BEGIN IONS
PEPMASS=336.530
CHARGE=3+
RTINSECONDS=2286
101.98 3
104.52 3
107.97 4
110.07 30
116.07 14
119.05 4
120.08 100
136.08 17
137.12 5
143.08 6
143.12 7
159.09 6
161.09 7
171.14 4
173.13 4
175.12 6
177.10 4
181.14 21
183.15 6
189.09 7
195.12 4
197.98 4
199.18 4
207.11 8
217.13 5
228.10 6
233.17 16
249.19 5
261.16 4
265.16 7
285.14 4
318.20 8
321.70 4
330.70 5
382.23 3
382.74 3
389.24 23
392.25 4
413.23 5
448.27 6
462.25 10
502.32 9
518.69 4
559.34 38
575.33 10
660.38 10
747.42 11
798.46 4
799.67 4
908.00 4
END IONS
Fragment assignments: y1 +R[Label:13C(6)] at 181.14, y2 +H at 318.20, y3 +A at 389.24, y3^2+ at 195.12, y4 +L at 502.32, y5 +G at 559.34, y6 +T at 660.38, y6^2+ at 330.70, y7 +S at 747.42, b2 +LF at 261.16, y6-H2O^2+ at 321.70, a2 at 233.17, int ST-CO at 161.09, int ST at 189.09, immonium H at 110.07, immonium F at 120.08
Peptide matches:
  LFSTGLAHR[Label:13C(6)] | 0.99
Modified residues: a heavy SILAC label on R9
Elemental formula: C39[13C]6H72N14O12
Explained intensity: 60%
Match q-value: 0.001
Taxon: Homo sapiens
Order not fixed by the main ion series: L1-F2

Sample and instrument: The sample was taken from Homo sapiens. Recorded for this sample: strain: SNU-1; material: cells; health: stomach cancer; fraction: fraction 7. Proteins were cut into peptides with trypsin. The peptide ions were fragmented by HCD; the mass spectrometer was Q Exactive.